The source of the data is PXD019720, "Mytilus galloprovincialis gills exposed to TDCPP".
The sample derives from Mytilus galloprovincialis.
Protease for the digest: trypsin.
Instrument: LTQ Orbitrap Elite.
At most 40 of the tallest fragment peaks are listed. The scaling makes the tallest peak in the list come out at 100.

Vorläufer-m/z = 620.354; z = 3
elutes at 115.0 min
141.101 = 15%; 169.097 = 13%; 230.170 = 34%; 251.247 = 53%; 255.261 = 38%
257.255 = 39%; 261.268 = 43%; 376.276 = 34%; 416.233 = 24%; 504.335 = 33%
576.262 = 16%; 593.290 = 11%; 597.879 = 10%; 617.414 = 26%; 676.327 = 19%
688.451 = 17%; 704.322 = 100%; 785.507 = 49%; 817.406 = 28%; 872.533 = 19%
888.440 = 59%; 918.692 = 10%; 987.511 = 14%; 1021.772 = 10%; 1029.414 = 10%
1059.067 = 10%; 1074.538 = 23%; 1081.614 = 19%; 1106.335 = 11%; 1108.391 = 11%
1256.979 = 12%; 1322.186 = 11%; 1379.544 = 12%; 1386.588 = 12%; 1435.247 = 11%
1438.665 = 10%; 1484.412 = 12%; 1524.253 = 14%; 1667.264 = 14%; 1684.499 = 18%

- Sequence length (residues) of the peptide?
  Residue count: 13.

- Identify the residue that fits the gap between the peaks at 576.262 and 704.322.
  The gap is 128.060, which matches glutamine (Q), residue mass 128.059.

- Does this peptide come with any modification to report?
  Yes. Reportable: a TMT 6/10/11-plex tag on the N-terminus, carbamidomethylation on C3 and a TMT 6/10/11-plex tag on K13.

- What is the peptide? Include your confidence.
  - [TMT6plex]-ADC[Carbamidomethyl]QLAVSPAIQK[TMT6plex] (confidence 0.99)

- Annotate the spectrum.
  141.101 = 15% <internal PA-CO>; 169.097 = 13% <internal PA>; 230.170 = 34% <intact tag>; 251.247 = 53% <?>; 255.261 = 38% <?>
257.255 = 39% <?>; 261.268 = 43% <?>; 376.276 = 34% <y1>; 416.233 = 24% <b2>; 504.335 = 33% <y2>
576.262 = 16% <b3>; 593.290 = 11% <?>; 597.879 = 10% <?>; 617.414 = 26% <y3>; 676.327 = 19% <a4>
688.451 = 17% <y4>; 704.322 = 100% <b4>; 785.507 = 49% <y5>; 817.406 = 28% <b5>; 872.533 = 19% <y6>
888.440 = 59% <b6>; 918.692 = 10% <?>; 987.511 = 14% <b7>; 1021.772 = 10% <?>; 1029.414 = 10% <?>
1059.067 = 10% <?>; 1074.538 = 23% <b8>; 1081.614 = 19% <?>; 1106.335 = 11% <?>; 1108.391 = 11% <?>
1256.979 = 12% <?>; 1322.186 = 11% <?>; 1379.544 = 12% <?>; 1386.588 = 12% <?>; 1435.247 = 11% <?>
1438.665 = 10% <?>; 1484.412 = 12% <?>; 1524.253 = 14% <?>; 1667.264 = 14% <?>; 1684.499 = 18% <?>

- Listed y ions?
  y1, y2, y3, y4, y5 and y6.

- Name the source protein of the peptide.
  Cilia- and flagella-associated protein 161 (MGAL_10B009340, A0A8B6F3H7), residues 91 to 103.